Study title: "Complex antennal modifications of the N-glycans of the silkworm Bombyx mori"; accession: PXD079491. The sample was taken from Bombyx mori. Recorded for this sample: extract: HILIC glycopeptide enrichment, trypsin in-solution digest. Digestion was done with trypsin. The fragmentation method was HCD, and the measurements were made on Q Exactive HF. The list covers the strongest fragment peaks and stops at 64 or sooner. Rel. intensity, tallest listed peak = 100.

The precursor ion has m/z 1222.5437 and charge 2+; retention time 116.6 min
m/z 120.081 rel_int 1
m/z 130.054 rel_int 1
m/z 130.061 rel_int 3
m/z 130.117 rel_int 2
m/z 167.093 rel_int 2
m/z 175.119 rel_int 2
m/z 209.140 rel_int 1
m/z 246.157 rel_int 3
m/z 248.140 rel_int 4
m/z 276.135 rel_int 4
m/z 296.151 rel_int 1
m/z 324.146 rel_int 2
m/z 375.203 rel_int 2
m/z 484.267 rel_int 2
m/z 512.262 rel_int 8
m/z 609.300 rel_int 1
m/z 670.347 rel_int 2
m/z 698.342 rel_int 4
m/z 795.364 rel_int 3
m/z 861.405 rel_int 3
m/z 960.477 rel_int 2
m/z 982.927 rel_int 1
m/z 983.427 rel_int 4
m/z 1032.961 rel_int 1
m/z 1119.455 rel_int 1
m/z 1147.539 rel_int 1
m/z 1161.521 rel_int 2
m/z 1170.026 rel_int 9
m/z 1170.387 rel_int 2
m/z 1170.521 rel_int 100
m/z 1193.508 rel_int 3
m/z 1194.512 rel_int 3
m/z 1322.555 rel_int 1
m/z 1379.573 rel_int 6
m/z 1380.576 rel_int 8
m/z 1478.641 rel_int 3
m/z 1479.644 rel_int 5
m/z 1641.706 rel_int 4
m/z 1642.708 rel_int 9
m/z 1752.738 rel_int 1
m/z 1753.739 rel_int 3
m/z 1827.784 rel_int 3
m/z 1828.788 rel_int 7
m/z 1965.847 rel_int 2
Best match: FDSNVEPDGYSFAYETSDGTSR (weak)
Observed mass: 2443.073 Da
Fragment annotation:
m/z 120.081: imm. F
m/z 175.119: y1
m/z 1752.738: y16